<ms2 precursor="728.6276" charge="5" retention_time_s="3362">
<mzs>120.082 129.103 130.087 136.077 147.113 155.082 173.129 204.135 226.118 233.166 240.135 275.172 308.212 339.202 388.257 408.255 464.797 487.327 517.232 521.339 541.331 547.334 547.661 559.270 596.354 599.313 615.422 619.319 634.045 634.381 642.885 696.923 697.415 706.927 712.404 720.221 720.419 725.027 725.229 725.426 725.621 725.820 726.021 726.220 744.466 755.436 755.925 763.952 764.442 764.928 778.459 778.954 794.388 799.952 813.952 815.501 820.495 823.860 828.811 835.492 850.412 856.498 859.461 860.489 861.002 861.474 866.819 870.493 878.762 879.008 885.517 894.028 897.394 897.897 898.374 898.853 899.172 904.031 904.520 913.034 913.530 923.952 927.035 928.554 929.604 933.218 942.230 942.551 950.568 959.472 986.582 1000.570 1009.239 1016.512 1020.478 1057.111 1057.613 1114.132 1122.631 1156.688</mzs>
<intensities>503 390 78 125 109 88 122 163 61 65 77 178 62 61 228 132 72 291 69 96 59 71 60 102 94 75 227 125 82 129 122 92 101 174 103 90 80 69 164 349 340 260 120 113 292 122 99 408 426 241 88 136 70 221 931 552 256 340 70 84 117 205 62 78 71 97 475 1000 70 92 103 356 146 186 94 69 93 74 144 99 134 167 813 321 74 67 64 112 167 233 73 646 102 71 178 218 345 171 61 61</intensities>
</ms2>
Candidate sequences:
1. SIWNNRWLRTISVILFLNKQDLLAEKVLAGK (prob. 0.99)
Mods: none
Formula: C169H276N46O43
Calculated monoisotopic mass: 3638.0824 Da
Precursor error: +5.3 ppm
Protein's organism: Homo sapiens
Residues the ladder does not order: S1-V13, Q20-D21
Marked peaks: y1 at 147.11, y2 at 204.14, y3 at 275.17, y4 at 388.26, y5 at 487.33, y6 at 615.42, y6(2+) at 308.21, y7 at 744.47, y8 at 815.50, y8(2+) at 408.26, y9(2+) at 464.80, y10(2+) at 521.34, y12(2+) at 642.89, y13(2+) at 706.93, y14(2+) at 763.95, y15(2+) at 820.50, y15(3+) at 547.33, y16(2+) at 894.03, y16(3+) at 596.35, y17(2+) at 950.57, y17(3+) at 634.05, b13(2+) at 813.95, b14(2+) at 870.49, b15(2+) at 927.04, b16(2+) at 1000.57, b17(2+) at 1057.11, b18(2+) at 1114.13, b21(3+) at 866.82, b22(3+) at 904.52, y1-H2O at 129.10, y1-NH3 at 130.09, y14-NH3(2+) at 755.44, y16-NH3(2+) at 885.52, a2 at 173.13, p-H2O(5+) at 725.03, p-NH3(5+) at 725.23, imm(F) at 120.08, y17(3+) isotope at 634.38, p-NH3(5+) isotope at 725.43, p-NH3(5+) 2nd isotope at 725.62, p-NH3(5+) 3rd isotope at 725.82, b17(2+) isotope at 1057.61

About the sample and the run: Source organism: Homo sapiens. Digested with trypsin. Fragmentation type: HCD.